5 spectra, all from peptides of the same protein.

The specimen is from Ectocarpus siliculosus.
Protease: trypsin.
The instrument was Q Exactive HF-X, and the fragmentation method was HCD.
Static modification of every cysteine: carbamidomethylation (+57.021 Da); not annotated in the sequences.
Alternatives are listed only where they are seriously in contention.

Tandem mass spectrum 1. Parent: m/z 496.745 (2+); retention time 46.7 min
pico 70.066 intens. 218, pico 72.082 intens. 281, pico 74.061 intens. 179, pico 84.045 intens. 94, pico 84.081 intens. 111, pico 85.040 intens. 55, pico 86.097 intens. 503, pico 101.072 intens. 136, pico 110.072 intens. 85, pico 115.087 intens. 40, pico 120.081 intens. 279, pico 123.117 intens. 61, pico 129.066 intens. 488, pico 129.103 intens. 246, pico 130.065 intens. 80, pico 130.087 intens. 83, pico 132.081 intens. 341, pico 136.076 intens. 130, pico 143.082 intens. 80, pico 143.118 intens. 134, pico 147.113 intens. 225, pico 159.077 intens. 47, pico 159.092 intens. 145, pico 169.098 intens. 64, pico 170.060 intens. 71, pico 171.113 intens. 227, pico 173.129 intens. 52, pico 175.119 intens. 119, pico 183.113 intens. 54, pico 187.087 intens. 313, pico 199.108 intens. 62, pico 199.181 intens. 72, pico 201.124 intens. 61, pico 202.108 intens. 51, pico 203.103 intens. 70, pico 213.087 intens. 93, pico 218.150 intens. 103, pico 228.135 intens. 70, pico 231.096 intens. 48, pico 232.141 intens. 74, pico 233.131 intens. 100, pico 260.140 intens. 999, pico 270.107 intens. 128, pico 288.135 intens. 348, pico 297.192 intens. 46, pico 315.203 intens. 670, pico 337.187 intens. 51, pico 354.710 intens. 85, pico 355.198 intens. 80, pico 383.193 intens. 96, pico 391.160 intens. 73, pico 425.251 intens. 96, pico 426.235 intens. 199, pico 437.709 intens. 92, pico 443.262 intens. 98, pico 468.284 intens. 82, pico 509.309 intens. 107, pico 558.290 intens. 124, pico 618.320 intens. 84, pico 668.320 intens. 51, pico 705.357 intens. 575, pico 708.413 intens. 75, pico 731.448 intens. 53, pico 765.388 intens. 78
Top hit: TWFDQPAK - 0.99
Ions assigned: y1 (147.113) | y2 (218.150) | y3 (315.203) | y4 (443.262) | y5 (558.290) | y6 (705.357) | b2 (288.135) | y1-H2O (129.103) | y1-NH3 (130.087) | y2-NH3 (201.124) | y3-H2O (297.192) | y4-H2O (425.251) | y4-NH3 (426.235) | y7-NH3++ (437.709) | a1 (74.061) | a2 (260.140) | int. PA (169.098) | int. FDQ (391.160) | immonium P (70.066) | immonium Q-NH3 (84.045) | immonium K-NH3 (84.081) | immonium Q (101.072) | immonium F (120.081) | immonium W (159.092)

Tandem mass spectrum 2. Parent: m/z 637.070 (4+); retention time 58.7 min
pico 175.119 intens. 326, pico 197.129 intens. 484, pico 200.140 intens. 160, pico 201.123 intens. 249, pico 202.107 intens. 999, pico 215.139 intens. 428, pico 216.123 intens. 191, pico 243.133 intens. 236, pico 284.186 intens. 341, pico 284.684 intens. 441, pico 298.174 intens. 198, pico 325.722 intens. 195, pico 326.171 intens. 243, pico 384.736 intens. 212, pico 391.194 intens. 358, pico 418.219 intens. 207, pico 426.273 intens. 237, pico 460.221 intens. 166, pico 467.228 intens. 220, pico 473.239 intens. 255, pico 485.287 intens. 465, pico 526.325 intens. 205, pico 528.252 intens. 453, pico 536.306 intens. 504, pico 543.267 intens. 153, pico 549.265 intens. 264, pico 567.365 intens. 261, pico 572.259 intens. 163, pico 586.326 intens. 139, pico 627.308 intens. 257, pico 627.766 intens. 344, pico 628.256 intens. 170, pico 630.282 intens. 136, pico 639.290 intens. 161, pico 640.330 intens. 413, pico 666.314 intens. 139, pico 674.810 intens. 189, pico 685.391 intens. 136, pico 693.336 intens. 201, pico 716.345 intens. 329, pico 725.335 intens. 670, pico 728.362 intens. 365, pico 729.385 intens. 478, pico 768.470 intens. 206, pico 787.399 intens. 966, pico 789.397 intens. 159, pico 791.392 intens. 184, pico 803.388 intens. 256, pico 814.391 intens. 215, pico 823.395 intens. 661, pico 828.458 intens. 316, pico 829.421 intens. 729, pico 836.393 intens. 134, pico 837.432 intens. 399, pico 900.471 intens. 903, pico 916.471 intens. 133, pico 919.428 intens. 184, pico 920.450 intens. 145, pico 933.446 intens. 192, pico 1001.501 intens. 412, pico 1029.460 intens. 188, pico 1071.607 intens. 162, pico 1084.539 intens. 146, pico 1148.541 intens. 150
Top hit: ADKPVEFLPVTAEM[+15.9949]TATSLHSER - 0.99
Ions assigned: y1 (175.119) | y3 (391.194) | y4 (528.252) | y6 (728.362) | y7 (829.421) | y9 (1001.501) | y10 (1148.541) | y11++ (639.290) | y12++ (674.810) | y13++ (725.335) | y15+++ (549.265) | b6 (640.330) | b7 (787.399) | b8 (900.471) | y10-CH4SO (1084.539) | y11-H2O++ (630.282) | y13-CH4SO++ (693.336) | int. PVT (298.174) | int. PVE (326.171) | int. LHSE (467.228) | int. PVEF (473.239) | int. PVEFL (586.326)

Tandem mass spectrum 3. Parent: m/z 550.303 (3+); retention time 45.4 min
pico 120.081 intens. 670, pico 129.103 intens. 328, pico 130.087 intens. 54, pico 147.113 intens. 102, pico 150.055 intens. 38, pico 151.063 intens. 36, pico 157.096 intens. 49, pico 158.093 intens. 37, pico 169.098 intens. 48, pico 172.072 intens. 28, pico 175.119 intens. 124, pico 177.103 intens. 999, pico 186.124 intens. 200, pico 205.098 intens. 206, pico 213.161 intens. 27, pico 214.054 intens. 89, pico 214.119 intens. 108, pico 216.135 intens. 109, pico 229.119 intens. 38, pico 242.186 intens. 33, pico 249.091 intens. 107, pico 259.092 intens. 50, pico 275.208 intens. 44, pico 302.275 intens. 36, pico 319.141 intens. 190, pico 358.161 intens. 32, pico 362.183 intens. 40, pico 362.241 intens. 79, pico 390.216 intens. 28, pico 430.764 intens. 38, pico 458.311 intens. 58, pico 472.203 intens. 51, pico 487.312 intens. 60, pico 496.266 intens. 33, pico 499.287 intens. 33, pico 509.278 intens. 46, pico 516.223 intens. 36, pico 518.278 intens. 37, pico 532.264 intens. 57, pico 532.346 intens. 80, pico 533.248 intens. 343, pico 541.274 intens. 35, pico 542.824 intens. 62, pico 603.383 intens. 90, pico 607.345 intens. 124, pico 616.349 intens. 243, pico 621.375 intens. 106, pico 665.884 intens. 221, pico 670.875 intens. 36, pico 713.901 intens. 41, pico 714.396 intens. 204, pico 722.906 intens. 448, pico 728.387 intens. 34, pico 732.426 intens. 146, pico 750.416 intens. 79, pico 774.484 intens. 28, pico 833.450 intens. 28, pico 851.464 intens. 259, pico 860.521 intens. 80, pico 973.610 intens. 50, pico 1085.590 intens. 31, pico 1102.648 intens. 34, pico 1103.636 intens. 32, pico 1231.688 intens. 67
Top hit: GFNVEELKEAGISKK - 0.99
Ions assigned: y1 (147.113) | y2 (275.208) | y3 (362.241) | y5 (532.346) | y6 (603.383) | y7 (732.426) | y8 (860.521) | y8++ (430.764) | y9 (973.610) | y9++ (487.312) | y10 (1102.648) | y11 (1231.688) | y11++ (616.349) | y12++ (665.884) | y13++ (722.906) | b2 (205.098) | b3 (319.141) | y1-H2O (129.103) | y1-NH3 (130.087) | y10-H2O++ (542.824) | y11-H2O++ (607.345) | y13-H2O++ (713.901) | y13-NH3++ (714.396) | a2 (177.103) | int. NV-CO (186.124) | int. NV (214.119) | int. SK (216.135) | int. VE (229.119) | int. LK (242.186) | int. EE (259.092) | int. VEE (358.161) | int. NVEE (472.203) | immonium F (120.081)

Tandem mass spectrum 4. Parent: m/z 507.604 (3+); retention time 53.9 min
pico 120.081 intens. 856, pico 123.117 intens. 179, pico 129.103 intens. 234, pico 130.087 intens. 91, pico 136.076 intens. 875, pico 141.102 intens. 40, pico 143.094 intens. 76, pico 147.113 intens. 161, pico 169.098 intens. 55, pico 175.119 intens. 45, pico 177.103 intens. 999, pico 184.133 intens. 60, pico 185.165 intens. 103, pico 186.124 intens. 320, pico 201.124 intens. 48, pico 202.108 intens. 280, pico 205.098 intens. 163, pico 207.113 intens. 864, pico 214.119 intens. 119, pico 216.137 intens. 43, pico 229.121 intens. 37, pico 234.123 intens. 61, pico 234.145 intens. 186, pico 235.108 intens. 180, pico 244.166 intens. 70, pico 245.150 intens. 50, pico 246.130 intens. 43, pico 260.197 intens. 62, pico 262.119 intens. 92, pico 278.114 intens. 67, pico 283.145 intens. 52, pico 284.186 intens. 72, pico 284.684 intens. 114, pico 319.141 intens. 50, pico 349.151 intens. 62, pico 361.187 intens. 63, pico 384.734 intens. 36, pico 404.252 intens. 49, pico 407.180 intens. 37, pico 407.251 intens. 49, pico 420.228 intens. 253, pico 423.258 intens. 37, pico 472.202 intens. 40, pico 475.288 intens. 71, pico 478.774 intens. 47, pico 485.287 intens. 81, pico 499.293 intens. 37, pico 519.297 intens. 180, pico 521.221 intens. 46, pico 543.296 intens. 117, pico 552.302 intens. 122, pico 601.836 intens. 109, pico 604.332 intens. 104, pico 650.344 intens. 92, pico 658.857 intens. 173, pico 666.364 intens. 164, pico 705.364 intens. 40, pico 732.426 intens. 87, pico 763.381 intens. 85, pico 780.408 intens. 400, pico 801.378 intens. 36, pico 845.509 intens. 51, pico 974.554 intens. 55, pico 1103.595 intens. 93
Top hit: GFNVEELKEAGISK - 0.99
Ions assigned: y1 (147.113) | y2 (234.145) | y4 (404.252) | y5 (475.288) | y6 (604.332) | y7 (732.426) | y8 (845.509) | y8++ (423.258) | y9 (974.554) | y10 (1103.595) | y10++ (552.302) | y11++ (601.836) | y12++ (658.857) | b2 (205.098) | b3 (319.141) | y1-H2O (129.103) | y1-NH3 (130.087) | y2-H2O (216.137) | y9-H2O++ (478.774) | y10-H2O++ (543.296) | y12-NH3++ (650.344) | a2 (177.103) | int. FNV (361.187) | int. NVEE (472.202) | immonium F (120.081)
Probably co-isolated: AYNFVCLK (2+, m/z 507.76): b2 (235.108) | y2 (260.197) | b3 (349.151) | y3 (420.228) | y4 (519.297) | y5 (666.364) | y6 (780.408)

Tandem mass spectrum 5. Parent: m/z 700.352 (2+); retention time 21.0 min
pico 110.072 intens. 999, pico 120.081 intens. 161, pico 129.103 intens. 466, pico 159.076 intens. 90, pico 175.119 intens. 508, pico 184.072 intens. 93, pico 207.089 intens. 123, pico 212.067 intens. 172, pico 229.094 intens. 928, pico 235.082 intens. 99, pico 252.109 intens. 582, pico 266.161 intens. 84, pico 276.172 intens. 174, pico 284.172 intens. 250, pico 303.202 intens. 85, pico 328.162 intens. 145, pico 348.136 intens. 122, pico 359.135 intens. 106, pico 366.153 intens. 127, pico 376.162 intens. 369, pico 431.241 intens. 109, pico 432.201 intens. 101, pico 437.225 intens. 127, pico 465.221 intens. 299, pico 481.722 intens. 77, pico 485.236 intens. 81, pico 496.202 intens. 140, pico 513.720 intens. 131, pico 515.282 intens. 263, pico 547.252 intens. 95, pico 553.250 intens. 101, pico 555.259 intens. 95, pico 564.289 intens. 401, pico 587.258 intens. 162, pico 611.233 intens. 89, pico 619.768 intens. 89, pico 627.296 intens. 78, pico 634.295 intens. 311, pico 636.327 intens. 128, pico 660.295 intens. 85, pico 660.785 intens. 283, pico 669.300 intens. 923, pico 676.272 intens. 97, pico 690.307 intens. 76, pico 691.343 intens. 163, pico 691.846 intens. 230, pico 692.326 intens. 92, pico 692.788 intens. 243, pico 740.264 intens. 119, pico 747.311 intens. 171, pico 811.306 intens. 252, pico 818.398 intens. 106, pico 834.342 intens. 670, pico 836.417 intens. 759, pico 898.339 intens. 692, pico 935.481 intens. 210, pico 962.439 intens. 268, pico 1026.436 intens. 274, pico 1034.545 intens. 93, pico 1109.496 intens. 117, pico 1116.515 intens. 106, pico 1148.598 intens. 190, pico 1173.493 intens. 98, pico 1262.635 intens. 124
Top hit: HNNVVPNGHFHK - 0.99
Ions assigned: y2 (284.172) | y3 (431.241) | y7 (836.417) | y8 (935.481) | y9 (1034.545) | y10 (1148.598) | y11 (1262.635) | b2 (252.109) | b3 (366.153) | b4 (465.221) | b5 (564.289) | b9++ (485.236) | b11++ (627.296) | y1-H2O (129.103) | y2-H2O (266.161) | b2-NH3 (235.082) | a4 (437.225) | precursor-H2O++ (691.343) | precursor-NH3++ (691.846) | int. NNV (328.162) | int. PNGHF (553.250) | int. PNGHFH (690.307) | immonium H (110.072) | immonium F (120.081)

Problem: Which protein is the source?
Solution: 60S ribosomal protein L13 (Esi_0084_0036, D7G7K6).

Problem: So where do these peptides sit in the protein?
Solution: HNNVVPNGHFHK (4-15), TWFDQPAK (23-30), GFNVEELKEAGISK (73-86), GFNVEELKEAGISKK (73-87), ADKPVEFLPVTAEMTATSLHSER (159-181).

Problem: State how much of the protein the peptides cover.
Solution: Coverage = 58/204 residues = 28%.